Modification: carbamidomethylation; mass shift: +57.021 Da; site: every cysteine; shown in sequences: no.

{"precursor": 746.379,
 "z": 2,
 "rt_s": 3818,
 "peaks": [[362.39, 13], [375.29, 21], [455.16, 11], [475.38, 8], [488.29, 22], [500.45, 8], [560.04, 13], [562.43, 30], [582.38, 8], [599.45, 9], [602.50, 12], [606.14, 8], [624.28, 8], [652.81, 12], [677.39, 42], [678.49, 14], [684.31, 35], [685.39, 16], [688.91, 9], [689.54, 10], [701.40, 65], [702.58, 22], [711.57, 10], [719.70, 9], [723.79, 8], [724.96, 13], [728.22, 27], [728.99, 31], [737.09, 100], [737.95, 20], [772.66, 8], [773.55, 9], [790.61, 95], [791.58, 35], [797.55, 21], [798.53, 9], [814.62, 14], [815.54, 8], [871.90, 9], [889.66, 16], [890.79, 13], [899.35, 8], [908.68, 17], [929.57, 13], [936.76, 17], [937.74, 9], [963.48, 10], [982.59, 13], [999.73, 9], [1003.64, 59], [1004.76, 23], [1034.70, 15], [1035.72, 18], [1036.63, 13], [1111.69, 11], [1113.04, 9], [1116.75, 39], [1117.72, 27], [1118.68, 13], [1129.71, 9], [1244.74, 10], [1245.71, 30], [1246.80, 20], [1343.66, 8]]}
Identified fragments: b4 475.38; y4 562.43; y5 677.39; y5 iso1 678.49; b6-H2O 684.31; parent-H2O++ 737.09; y6-NH3 773.55; y6 790.61; y6 iso1 791.58; b7-H2O 797.55; y8-H2O 999.73; b9 1116.75; b9 iso1 1117.72; b10 1244.74
Candidate: EDVMNILDWKTK
How sure: 90%
Mods: none; Chemical formula: C66H106N16O21S; Calculated mass: 1490.7439 Da; Matched intensity: 38%; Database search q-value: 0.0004; Protein: Iron-responsive element-binding protein 2 (Ireb2, Q811J3); Organism: Mus musculus; Measured neutral mass: 1490.743 Da

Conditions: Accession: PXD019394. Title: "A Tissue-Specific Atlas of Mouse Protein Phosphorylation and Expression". Organism of origin: Mus musculus. Tissue protein extracts separated by SDS-PAGE (65 µg), gel slices digested in-gel with trypsin; phosphopeptides enriched by SCX fractionation and IMAC; LC-MS/MS on LTQ-Velos-Orbitrap. Sample details: run type: fraction series; material: brain; extract: whole proteome, in-gel tryptic digest; fraction: 4. Digested with trypsin. These are CID spectra. Fragments were measured at unit resolution, so match them within 0.5 m/z.